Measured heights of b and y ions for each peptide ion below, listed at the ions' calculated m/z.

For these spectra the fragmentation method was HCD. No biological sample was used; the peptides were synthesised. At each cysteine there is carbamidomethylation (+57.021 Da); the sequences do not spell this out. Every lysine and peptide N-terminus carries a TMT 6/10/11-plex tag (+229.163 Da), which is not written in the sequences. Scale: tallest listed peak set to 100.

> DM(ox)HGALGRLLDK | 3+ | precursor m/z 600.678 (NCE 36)
Masse 315.149 Int. 5 <b3++>
Masse 343.660 Int. 14 <b4++>
Masse 345.197 Int. 52 <b1>
Masse 376.276 Int. 100 <y1>
Masse 379.179 Int. 19 <b5++>
Masse 435.721 Int. 6 <b6++>
Masse 437.290 Int. 3 <y5++>
Masse 464.231 Int. 2 <b7++>
Masse 465.800 Int. 7 <y6++>
Masse 491.303 Int. 45 <y2>
Masse 492.233 Int. 5 <b2>
Masse 522.342 Int. 8 <y7++>
Masse 542.282 Int. 14 <b8++>
Masse 557.861 Int. 9 <y8++>
Masse 586.372 Int. 31 <y9++>
Masse 598.824 Int. 2 <b9++>
Masse 604.387 Int. 43 <y3>
Masse 629.291 Int. 3 <b3>
Masse 654.901 Int. 47 <y10++>
Masse 686.313 Int. 2 <b4>
Masse 712.880 Int. 22 <b11++>
Masse 717.471 Int. 49 <y4>
Masse 728.419 Int. 13 <y11++>
Masse 757.350 Int. 5 <b5>
Masse 930.593 Int. 3 <y6>
Masse 1171.736 Int. 2 <y9>

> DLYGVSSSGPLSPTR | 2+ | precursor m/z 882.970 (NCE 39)
Masse 175.119 Int. 23 <y1>
Masse 345.197 Int. 100 <b1>
Masse 373.219 Int. 15 <y3>
Masse 458.281 Int. 47 <b2>
Masse 460.251 Int. 8 <y4>
Masse 621.345 Int. 25 <b3>
Masse 670.388 Int. 7 <y6>
Masse 678.366 Int. 32 <b4>
Masse 727.410 Int. 7 <y7>
Masse 777.434 Int. 23 <b5>
Masse 814.442 Int. 7 <y8>
Masse 864.466 Int. 10 <b6>
Masse 901.474 Int. 8 <y9>
Masse 951.498 Int. 5 <b7>
Masse 988.506 Int. 17 <y10>
Masse 1038.531 Int. 3 <b8>
Masse 1087.574 Int. 5 <y11>
Masse 1095.552 Int. 13 <b9>
Masse 1144.596 Int. 20 <y12>
Masse 1305.689 Int. 3 <b11>
Masse 1307.659 Int. 15 <y13>
Masse 1392.721 Int. 3 <b12>
Masse 1420.743 Int. 15 <y14>
Masse 1590.821 Int. 3 <b14>

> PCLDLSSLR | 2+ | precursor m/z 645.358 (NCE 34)
Masse 175.119 Int. 60 <y1>
Masse 288.203 Int. 6 <y2>
Masse 375.235 Int. 4 <y3>
Masse 462.267 Int. 5 <y4>
Masse 487.254 Int. 9 <b2>
Masse 575.351 Int. 100 <y5>
Masse 600.338 Int. 11 <b3>
Masse 690.378 Int. 9 <y6>
Masse 715.365 Int. 92 <b4>
Masse 803.462 Int. 4 <y7>
Masse 828.449 Int. 12 <b5>
Masse 915.481 Int. 11 <b6>
Masse 963.493 Int. 5 <y8>
Masse 1002.513 Int. 15 <b7>
Masse 1115.597 Int. 11 <b8>